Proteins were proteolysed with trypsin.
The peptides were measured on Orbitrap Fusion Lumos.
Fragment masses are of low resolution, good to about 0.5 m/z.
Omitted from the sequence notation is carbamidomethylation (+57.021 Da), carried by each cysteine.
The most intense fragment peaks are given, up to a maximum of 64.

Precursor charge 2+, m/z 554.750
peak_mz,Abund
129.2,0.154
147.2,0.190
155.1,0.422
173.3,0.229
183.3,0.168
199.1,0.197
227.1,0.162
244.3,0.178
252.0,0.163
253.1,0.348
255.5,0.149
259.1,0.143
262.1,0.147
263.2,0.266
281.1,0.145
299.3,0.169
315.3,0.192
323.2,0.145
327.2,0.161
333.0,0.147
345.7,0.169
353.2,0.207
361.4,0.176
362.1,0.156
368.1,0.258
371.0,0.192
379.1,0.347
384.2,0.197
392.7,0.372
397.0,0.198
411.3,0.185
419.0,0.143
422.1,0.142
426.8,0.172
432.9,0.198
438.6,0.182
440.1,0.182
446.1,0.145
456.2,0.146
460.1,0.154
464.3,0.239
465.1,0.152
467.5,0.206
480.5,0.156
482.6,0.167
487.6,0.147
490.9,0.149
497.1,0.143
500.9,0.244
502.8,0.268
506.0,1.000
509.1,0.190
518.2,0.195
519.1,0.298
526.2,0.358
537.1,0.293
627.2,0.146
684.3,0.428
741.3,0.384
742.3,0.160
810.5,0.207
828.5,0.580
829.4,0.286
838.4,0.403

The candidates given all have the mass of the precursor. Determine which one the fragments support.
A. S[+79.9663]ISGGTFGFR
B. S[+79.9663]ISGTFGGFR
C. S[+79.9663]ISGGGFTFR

S[+79.9663]ISGGTFGFR, labeled A.

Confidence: 0.99
Fragment matches: y_3 at 379.1; y_4 at 526.2; y_5 at 627.2; y_6 at 684.3; y_7 at 741.3; y_8 at 828.5; b_2 at 281.1; b_3 at 368.1; b_4-H3PO4 at 327.2; b_5-H3PO4 at 384.2; a_2 at 253.1; parent-H3PO4++ at 506.0; y_7 M+1 at 742.3; y_8 M+1 at 829.4